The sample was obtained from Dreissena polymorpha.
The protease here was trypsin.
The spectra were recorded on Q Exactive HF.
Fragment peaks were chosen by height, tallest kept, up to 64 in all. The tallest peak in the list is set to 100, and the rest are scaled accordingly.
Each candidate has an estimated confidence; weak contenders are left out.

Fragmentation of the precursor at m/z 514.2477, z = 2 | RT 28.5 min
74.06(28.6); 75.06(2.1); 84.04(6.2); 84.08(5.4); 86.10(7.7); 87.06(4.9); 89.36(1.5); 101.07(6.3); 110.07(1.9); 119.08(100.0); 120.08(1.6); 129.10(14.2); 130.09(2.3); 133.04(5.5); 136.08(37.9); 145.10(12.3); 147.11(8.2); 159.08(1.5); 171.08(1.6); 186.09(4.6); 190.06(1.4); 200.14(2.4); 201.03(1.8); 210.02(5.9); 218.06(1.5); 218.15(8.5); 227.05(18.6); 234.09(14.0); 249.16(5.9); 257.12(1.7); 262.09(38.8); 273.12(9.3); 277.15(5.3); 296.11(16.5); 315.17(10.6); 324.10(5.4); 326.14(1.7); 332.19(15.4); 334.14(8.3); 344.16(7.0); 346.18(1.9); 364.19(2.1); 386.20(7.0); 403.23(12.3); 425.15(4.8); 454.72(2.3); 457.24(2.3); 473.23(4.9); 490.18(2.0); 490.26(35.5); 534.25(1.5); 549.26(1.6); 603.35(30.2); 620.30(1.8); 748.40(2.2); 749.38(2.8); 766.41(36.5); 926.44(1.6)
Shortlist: {"TC[Carbamidomethyl]YLSANAK": "99%"}
Mods: carbamidomethylation on C2
Elemental formula: C43H70N12O15S
Precursor mass error: +0.4 ppm
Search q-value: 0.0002
Observed mass: 1026.481 Da
Interpreted peaks:
74.06(28.6) (a1); 75.06(2.1) (?); 84.04(6.2) (?); 84.08(5.4) (immonium K-17); 86.10(7.7) (immonium L/I); 87.06(4.9) (immonium N); 89.36(1.5) (?); 101.07(6.3) (?); 110.07(1.9) (?); 119.08(100.0) (?); 120.08(1.6) (?); 129.10(14.2) (y1-18); 130.09(2.3) (y1-17); 133.04(5.5) (immonium C(cam)); 136.08(37.9) (immonium Y); 145.10(12.3) (?); 147.11(8.2) (y1); 159.08(1.5) (int(SA)); 171.08(1.6) (?); 186.09(4.6) (int(AN)); 190.06(1.4) (?); 200.14(2.4) (y2-18); 201.03(1.8) (?); 210.02(5.9) (?); 218.06(1.5) (?); 218.15(8.5) (y2); 227.05(18.6) (?); 234.09(14.0) (a2); 249.16(5.9) (int(YL-28)); 257.12(1.7) (int(ANA)); 262.09(38.8) (b2); 273.12(9.3) (int(SAN)); 277.15(5.3) (int(YL)); 296.11(16.5) (int(C[Carbamidomethyl]Y-28)); 315.17(10.6) (y3-17); 324.10(5.4) (int(C[Carbamidomethyl]Y)); 326.14(1.7) (?); 332.19(15.4) (y3); 334.14(8.3) (?); 344.16(7.0) (int(SANA)); 346.18(1.9) (int(YLS-18)); 364.19(2.1) (int(YLS)); 386.20(7.0) (y4-17); 403.23(12.3) (y4); 425.15(4.8) (b3); 454.72(2.3) (y8-18^2+); 457.24(2.3) (?); 473.23(4.9) (y5-17); 490.18(2.0) (?); 490.26(35.5) (y5); 534.25(1.5) (?); 549.26(1.6) (?); 603.35(30.2) (y6); 620.30(1.8) (?); 748.40(2.2) (y7-18); 749.38(2.8) (y7-17); 766.41(36.5) (y7); 926.44(1.6) (y8)